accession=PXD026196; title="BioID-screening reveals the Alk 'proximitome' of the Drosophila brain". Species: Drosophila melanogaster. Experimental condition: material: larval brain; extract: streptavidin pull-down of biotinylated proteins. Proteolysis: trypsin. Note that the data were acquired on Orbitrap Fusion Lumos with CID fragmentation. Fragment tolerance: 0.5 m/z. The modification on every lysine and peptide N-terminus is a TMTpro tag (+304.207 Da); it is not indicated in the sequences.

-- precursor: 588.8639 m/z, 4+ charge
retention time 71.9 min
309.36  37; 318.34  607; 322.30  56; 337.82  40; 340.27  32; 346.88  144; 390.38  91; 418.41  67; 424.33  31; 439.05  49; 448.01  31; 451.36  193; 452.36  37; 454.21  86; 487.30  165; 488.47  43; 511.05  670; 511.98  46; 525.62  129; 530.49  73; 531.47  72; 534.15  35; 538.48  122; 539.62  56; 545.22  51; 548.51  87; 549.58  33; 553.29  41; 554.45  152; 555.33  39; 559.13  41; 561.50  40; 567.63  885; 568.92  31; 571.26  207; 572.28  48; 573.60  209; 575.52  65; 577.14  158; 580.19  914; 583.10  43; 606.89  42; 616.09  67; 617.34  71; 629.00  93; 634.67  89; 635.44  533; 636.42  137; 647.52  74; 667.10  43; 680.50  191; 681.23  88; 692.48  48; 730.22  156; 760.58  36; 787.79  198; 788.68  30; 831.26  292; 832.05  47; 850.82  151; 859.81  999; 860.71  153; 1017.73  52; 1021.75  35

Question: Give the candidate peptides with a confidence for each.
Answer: LGLKPLEVDSGPSK
Confidence in the match: 0.99

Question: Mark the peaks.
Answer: 318.34 y3(2+), 346.88 y4(2+), 390.38 a1 or y5(2+), 418.41 b1, 451.36 y1, 452.36 y1 iso1, 511.05 b4(2+), 538.48 y2, 539.62 y2 iso1, 635.44 y3, 636.42 y3 iso1, 667.10 y10(2+), 680.50 b7(2+), 692.48 y4, 730.22 b8(2+), 787.79 b9(2+), 831.26 b10(2+), 850.82 b11-H2O(2+), 859.81 b11(2+)